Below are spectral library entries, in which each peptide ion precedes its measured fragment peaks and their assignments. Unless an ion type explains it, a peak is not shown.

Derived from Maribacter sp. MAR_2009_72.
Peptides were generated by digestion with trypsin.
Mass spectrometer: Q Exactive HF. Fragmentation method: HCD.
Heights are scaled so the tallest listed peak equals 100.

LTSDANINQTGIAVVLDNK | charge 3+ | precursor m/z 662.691
147.113|44 y1
187.144|100 a2
215.139|67 b2
242.150|40 internal-GIA
261.156|56 y2
342.177|21 internal-NIN
376.184|37 y3
489.266|52 y4
588.336|66 y5
591.316|24 y17^3
602.279|22 b6
687.409|40 y6
758.441|72 y7
928.550|42 y9
1029.603|29 y10
1097.522|21 b11-18
1115.547|22 b11
Match probability: 0.99

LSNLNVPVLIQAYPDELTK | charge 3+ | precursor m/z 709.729
147.113|20 y1
201.124|17 b2
296.198|15 internal-VPV
310.213|21 internal-PVL
315.168|10 b3
327.204|16 internal-LNV
342.131|16 internal-PDE
351.686|13 y6^2
455.211|17 internal-PDEL
490.291|10 y4
624.337|19 b6-17
641.364|33 b6
702.366|100 y6
820.453|10 b8-17
837.482|19 b8
865.429|40 y7
936.468|46 y8
950.577|20 b9
1047.501|29 y9-17
1064.512|21 y9
1177.613|14 y10
Match probability: 0.98

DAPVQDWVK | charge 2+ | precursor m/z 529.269
84.045|6 imm Q-17
84.081|26 imm K-17
88.040|8 a1
101.071|9 imm Q
129.102|35 y1-18
130.086|24 y1-17
147.113|37 y1
159.076|69 a2
187.071|19 b2
228.170|6 y2-18
246.182|6 y2
325.185|9 internal-PVQ
432.261|13 y3
436.237|100 y7^2
440.210|15 internal-PVQD
547.286|15 y4
626.293|10 internal-PVQDW
657.333|9 y5-18
658.312|14 y5-17
675.342|55 y5
725.356|7 internal-PVQDWV
774.412|36 y6
871.464|28 y7
Match probability: 0.99

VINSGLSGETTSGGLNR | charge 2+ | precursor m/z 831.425
174.087|4 internal-NS-28
175.119|6 y1
184.071|2 internal-NS-18
185.165|40 a2
202.081|16 internal-NS
213.159|22 b2
228.134|6 internal-IN
241.093|4 internal-NSG-18
258.144|4 internal-SGL
259.103|16 internal-NSG
289.161|6 y2
327.202|12 b3
372.187|12 internal-INSG
402.245|3 y3
414.235|3 b4
443.259|2 a5
453.246|5 b5-18
454.230|8 b5-17
459.267|4 y4
471.256|13 b5
516.290|12 y5
556.344|2 a6
567.318|4 b6-17
584.341|5 b6
603.319|17 y6
653.359|3 b7-18
704.367|17 y7
716.345|3 y15-18^2
716.843|3 y15-18^2+i
725.345|2 y15^2
805.414|30 y8
822.419|2 p-18^2
916.451|2 y9-18
934.456|13 y9
973.466|4 y10-18
991.478|65 y10
1060.496|7 y11-18
1078.510|100 y11
1191.594|22 y12
1248.616|33 y13
1317.639|2 y14-18
1335.647|28 y14
1431.673|3 y15-18
1432.679|5 y15-18+i
1449.690|24 y15
Match probability: 0.99

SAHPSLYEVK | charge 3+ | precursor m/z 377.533
84.045|15 imm E-18
84.081|25 imm K-17
86.097|73 imm L/I
102.055|7 imm E
110.071|47 imm H
129.102|32 y1-18
130.086|24 y1-17
131.081|11 a2
136.075|100 imm Y
147.112|37 y1
159.077|5 b2
173.128|18 internal-SL-28
181.108|6 internal-AH-28
185.091|3 internal-PS
201.123|7 internal-SL
209.103|21 internal-AH
228.171|6 y2-18
246.181|38 y2
265.118|8 internal-YE-28
269.648|5 y4^2
278.124|19 b3-18
293.114|19 internal-YE
296.135|40 b3
304.142|4 internal-HPS-18
322.150|4 internal-HPS
357.213|25 y3-18
375.224|8 y3
418.232|4 y7^2
452.221|4 a5
462.208|14 b5-18
480.218|23 b5
538.288|24 y4
565.308|6 a6
575.288|14 b6-18
593.302|11 b6
651.366|4 y5
738.406|4 y6
835.455|14 y7
Match probability: 0.99

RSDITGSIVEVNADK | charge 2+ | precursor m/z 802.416
129.102|59 y1-18
130.086|26 y1-17
147.113|76 y1
244.130|10 y2-18
262.139|47 y2
333.175|30 y3
343.161|17 internal-EVN
359.169|43 b3
415.717|12 b8^2
430.192|17 y4-17
447.220|56 y4
456.242|13 b9-18^2
465.254|14 b9^2
472.248|17 b4
529.778|18 b10^2
546.288|40 y5
579.307|10 b11^2
675.329|24 y6
717.343|26 b7
774.400|14 y7
793.400|21 p-18^2
793.907|47 p-17^2
830.440|52 b8
929.504|52 b9
1058.548|100 b10
1157.610|51 b11
1271.641|28 b12
1314.706|12 a13
1342.690|22 b13
1457.722|35 b14
Match probability: 0.99